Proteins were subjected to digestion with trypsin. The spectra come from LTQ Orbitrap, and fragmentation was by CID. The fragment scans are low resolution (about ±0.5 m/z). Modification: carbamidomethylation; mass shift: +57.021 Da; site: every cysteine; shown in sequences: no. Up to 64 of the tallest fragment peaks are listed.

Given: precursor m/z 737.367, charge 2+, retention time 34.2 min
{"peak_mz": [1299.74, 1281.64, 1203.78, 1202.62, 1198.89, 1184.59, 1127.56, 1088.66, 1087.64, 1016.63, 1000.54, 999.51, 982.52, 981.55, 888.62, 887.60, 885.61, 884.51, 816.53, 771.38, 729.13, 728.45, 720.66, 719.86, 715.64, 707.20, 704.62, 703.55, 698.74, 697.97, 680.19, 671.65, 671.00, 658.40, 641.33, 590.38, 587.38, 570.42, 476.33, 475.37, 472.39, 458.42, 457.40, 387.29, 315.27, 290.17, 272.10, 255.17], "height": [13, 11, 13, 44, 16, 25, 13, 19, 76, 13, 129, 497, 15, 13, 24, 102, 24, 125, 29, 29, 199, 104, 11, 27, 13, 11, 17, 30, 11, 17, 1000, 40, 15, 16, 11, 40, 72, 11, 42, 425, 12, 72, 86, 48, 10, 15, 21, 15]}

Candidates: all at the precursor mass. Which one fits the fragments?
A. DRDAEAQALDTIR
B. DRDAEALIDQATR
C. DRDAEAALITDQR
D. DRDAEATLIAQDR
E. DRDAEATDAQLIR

The answer is B, DRDAEALIDQATR.

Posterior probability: 99%
Matched peaks: 255.17 -> b2-NH3, 272.10 -> b2, 387.29 -> b3, 457.40 -> y4-H2O, 475.37 -> y4, 476.33 -> y4 isotope, 587.38 -> b5, 590.38 -> y5, 658.40 -> b6, 680.19 -> y12++, 703.55 -> y6, 704.62 -> y6 isotope, 728.45 -> p-H2O++, 771.38 -> b7, 816.53 -> y7, 884.51 -> b8, 885.61 -> b8 isotope, 887.60 -> y8, 888.62 -> y8 isotope, 981.55 -> b9-H2O, 999.51 -> b9, 1000.54 -> b9 isotope, 1087.64 -> y10, 1088.66 -> y10 isotope, 1184.59 -> y11-H2O, 1202.62 -> y11, 1203.78 -> y11 isotope, 1281.64 -> b12-H2O, 1299.74 -> b12